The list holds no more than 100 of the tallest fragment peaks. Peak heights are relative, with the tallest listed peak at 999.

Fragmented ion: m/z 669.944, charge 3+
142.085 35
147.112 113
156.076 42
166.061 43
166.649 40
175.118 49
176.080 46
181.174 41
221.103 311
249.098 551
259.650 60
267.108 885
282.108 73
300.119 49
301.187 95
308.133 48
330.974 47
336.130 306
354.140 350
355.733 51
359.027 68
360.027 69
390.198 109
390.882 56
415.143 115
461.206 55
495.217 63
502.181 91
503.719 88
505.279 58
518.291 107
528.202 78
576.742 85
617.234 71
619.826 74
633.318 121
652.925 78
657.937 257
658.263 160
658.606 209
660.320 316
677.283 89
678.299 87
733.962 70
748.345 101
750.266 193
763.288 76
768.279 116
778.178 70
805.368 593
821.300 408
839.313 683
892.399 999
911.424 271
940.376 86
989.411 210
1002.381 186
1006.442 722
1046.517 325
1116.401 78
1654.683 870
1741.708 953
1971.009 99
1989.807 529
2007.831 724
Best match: EHSPDSDAYNSGDDKNEK (0.99)
Mods: none | Monoisotopic mass: 2006.8090 Da | Share of listed intensity explained: 65% | Protein: Zinc finger CCCH domain-containing protein 13 (ZC3H13, Q5T200) | Location: 843-860 | Taxon: Homo sapiens | Order taken from the database: E1-H2, P4-D7, N16-E17
Peak annotations:
147.112: y1
249.098: b2-H2O
259.650: y4++
267.108: b2
282.108: internal SPD-H2O
300.119: internal SPD
336.130: b3-H2O
354.140: b3
390.198: y3
415.143: internal PDSD
495.217: y9-NH3++
503.719: y9++
518.291: y4
576.742: y10-NH3++
633.318: y5
748.345: y6
750.266: b7-H2O
768.279: b7
805.368: y7
821.300: b8-H2O
839.313: b8
892.399: y8
989.411: y9-NH3
1002.381: b9
1006.442: y9
1654.683: y15
1741.708: y16

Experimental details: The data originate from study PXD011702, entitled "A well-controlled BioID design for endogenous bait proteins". The sample was prepared from Homo sapiens. The study develops a BioID proximity-labelling design for endogenous p53 in which a T2A-BirA* module is knocked into the TP53 locus and a base editor converts T2A cleavage into a p53-BirA* fusion, giving isogenic control and bait populations. Endogenous-design samples are compared with forced overexpression of p53-BirA* and parental controls by label-free quantification after doxorubicin treatment, in biological triplicate. Sample details: strain: HCT116; material: cells; treatment: doxorubicin and biotin; dose: doxorubicin 1 µM; biotin 50 µM; time: 24 h; medium: McCoy's 5A with dialyzed FBS; extract: streptavidin enrichment of biotinylated proteins. Proteolytic enzyme: trypsin. What were the spectra measured on? Q Exactive. These are deconvoluted peaks, so an ion of higher charge, the precursor included, can appear at its 1+ m/z.